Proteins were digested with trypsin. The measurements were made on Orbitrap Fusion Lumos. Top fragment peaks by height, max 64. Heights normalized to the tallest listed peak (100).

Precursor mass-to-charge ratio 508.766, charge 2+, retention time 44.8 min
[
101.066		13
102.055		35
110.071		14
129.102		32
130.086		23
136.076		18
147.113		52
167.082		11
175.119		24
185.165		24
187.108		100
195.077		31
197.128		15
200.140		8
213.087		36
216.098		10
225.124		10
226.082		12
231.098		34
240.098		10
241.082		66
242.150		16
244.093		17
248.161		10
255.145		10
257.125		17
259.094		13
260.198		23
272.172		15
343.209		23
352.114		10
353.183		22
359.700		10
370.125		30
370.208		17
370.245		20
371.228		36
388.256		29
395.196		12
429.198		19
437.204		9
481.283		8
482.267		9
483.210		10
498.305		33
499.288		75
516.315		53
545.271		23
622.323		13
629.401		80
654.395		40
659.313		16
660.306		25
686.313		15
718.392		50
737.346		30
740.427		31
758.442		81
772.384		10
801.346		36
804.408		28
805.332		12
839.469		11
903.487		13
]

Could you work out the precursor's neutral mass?
1015.517 Da, obtained as 2 × (m/z − 1.00728).

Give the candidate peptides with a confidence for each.
EEELQQLK
Match confidence: 0.99

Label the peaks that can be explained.
758.442: y6, 629.401: y5, 499.288: y4-NH3, 241.082: b2-H2O, 516.315: y4, 147.113: y1, 371.228: y3-NH3, 102.055: a1, 231.098: a2, 498.305: y4-H2O, 129.102: y1-H2O, 740.427: y6-H2O, 370.125: b3-H2O, 388.256: y3, 260.198: y2, 130.086: y1-NH3, 370.245: y3-H2O, 370.208: internal LQQ, 257.125: internal QQ, 242.150: internal LQ, 259.094: b2, 483.210: b4-H2O

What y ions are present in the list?
y1, y2, y3, y4, y5 and y6.

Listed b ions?
b2.